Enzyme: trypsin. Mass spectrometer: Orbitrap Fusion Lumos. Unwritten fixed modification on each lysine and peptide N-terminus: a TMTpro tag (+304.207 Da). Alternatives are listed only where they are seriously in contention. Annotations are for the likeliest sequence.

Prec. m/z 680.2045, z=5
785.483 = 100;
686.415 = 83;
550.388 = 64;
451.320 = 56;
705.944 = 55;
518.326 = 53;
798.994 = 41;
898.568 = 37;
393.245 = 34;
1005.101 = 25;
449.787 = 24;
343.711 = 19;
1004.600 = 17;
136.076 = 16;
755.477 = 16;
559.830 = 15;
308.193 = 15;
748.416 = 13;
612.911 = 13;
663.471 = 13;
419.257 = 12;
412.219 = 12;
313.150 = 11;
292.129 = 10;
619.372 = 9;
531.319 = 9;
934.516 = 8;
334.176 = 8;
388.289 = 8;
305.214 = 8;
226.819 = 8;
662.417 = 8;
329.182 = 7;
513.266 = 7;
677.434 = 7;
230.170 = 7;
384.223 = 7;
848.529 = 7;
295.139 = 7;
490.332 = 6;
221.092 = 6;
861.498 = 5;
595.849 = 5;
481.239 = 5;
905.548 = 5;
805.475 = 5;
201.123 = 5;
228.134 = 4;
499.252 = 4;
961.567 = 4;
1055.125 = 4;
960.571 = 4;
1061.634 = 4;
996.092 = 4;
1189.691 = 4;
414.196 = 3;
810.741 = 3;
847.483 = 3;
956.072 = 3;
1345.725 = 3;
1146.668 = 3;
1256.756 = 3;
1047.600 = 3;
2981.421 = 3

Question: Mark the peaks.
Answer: 451.320 = y1 | 550.388 = y2 | 663.471 = y3 | 612.911 = y5++ | 677.434 = y6++ | 705.944 = y7++ | 755.477 = y8++ | 798.994 = y9++ | 848.529 = y10++ | 905.548 = y11++ | 956.072 = y12++ | 1004.600 = y13++ | 1055.125 = y14++ | 960.571 = y22+++ | 419.257 = b1 | 518.326 = b2 | 686.415 = b4 | 785.483 = b5 | 898.568 = b6 | 1061.634 = b7 | 1189.691 = b9 | 996.092 = y13-NH3++ | 490.332 = a2 | 201.123 = internal-VT | 221.092 = internal-YG | 228.134 = internal-GAV | 292.129 = internal-YGA | 295.139 = internal-PTN-H2O | 313.150 = internal-PTN | 329.182 = internal-GAVT | 334.176 = internal-IYG | 412.219 = internal-PTNV | 414.196 = internal-TPTN | 499.252 = internal-PTNVS | 619.372 = internal-GEK | 748.416 = internal-GEKE | 136.076 = Imm-Y | 305.214 = cleaved tag | 1005.101 = y13++ isotope

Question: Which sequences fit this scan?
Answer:
1. NVPAVIYGAVTPTNVSVGEKEIVK (confidence 0.99)

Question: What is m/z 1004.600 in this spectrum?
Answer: The ion observed at m/z 1004.600 is y13++. It represents the last 13 residues (PTNVSVGEKEIVK), charge 2+.

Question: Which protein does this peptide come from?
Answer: Large ribosomal subunit protein bL25 (rplY, Q6MJR4), residues 27 to 50.